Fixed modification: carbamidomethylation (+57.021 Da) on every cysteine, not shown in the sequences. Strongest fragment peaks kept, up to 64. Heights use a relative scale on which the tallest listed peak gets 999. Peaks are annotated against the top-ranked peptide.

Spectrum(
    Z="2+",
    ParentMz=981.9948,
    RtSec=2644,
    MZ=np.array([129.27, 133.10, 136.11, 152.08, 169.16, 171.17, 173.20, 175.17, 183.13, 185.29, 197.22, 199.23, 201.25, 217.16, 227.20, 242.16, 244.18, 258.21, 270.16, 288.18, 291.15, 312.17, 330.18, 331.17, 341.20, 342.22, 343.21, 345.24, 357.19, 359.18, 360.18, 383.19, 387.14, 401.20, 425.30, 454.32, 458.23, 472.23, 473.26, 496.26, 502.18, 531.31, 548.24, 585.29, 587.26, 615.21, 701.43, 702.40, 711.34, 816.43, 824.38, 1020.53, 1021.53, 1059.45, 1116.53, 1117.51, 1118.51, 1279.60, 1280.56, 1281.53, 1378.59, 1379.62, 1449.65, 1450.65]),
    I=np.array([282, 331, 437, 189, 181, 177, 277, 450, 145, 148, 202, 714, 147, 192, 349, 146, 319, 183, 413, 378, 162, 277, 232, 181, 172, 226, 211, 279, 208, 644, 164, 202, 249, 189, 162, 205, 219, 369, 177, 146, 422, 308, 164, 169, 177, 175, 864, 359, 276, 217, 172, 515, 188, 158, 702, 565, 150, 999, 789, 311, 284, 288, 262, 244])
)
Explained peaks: 136.11 -> imm(Y) | 175.17 -> y1 | 199.23 -> a2 | 227.20 -> b2 | 342.22 -> b3 | 345.24 -> y3 | 425.30 -> b4-H2O | 496.26 -> b5-H2O | 531.31 -> y5 | 585.29 -> b6 | 701.43 -> y7 | 702.40 -> y7 iso1 | 816.43 -> y8 | 1059.45 -> y10 | 1116.53 -> y11 | 1117.51 -> y11 iso1 | 1279.60 -> y12 | 1280.56 -> y12 iso1 | 1378.59 -> y13 | 1379.62 -> y13 iso1 | 1449.65 -> y14 | 1450.65 -> y14 iso1
Candidate peptides:
1. LIDTAAVYGNEDAVGEAVR, very high
Calculated monoisotopic mass: 1961.9694 Da
Precursor mass error: +2.9 ppm
Explained intensity: 47%
Neutral mass: 1961.975 Da

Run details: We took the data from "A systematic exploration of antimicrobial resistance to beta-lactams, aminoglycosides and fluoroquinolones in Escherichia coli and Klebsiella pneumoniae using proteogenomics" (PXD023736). The sample is from Escherichia coli. Overnight Mueller-Hinton II broth cultures pelleted; lysis in deoxycholate buffer with heat and sonication, reduction, alkylation, acetone precipitation, trypsin digestion; nano-LC C18 90-min gradient, Orbitrap Fusion Lumos DDA, HCD with ion trap MS/MS. Experimental condition: material: cell pellet; medium: Mueller-Hinton II broth; time: overnight culture. Enzymatic digestion was performed using trypsin. These are HCD spectra acquired on Orbitrap Fusion Lumos. MS2 resolution: low (0.5 m/z tolerance).